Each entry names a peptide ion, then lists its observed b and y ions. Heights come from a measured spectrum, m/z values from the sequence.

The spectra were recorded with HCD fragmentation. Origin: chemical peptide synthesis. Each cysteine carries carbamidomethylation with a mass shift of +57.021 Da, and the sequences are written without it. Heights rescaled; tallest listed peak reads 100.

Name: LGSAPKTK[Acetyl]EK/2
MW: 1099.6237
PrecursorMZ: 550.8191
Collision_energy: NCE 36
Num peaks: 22
147.1128 13 y1
171.1128 22 b2
258.1448 35 b3
276.1554 5 y2
329.1819 3 b4
338.2054 2 y5(2+)
386.7318 50 y6(2+)
413.2451 1 b8(2+)
422.2504 13 y7(2+)
446.2609 10 y3
465.7664 13 y8(2+)
494.2771 42 y9(2+)
547.3086 28 y4
554.3297 1 b6
655.3774 2 b7
675.4036 13 y5
772.4564 100 y6
825.4829 4 b8
843.4935 11 y7
930.5255 11 y8
954.5255 3 b9
987.5469 20 y9

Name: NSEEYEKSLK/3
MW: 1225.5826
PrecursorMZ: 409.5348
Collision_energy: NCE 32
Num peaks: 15
147.1128 100 y1
202.0822 11 b2
238.1656 14 y4(2+)
260.1969 24 y2
302.6869 9 y5(2+)
331.1248 2 b3
347.2289 85 y3
384.2185 56 y6(2+)
448.7398 25 y7(2+)
475.3239 52 y4
513.2611 6 y8(2+)
556.7772 10 y9(2+)
604.3665 44 y5
767.4298 38 y6
896.4724 21 y7

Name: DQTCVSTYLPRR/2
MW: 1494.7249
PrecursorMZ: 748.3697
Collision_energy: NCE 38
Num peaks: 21
175.1190 83 y1
244.0928 100 b2
331.2201 2 y2
345.1405 31 b3
403.2376 5 y6(2+)
428.2728 26 y3
446.7536 8 y7(2+)
496.2878 6 y8(2+)
505.1711 6 b4
541.3569 7 y4
576.3032 20 y9(2+)
604.2396 5 b5
626.8270 26 y10(2+)
690.8563 88 y11(2+)
704.4202 11 y5
805.4679 13 y6
892.4999 37 y7
991.5684 16 y8
1151.5990 13 y9
1252.6467 9 y10
1321.6205 7 b11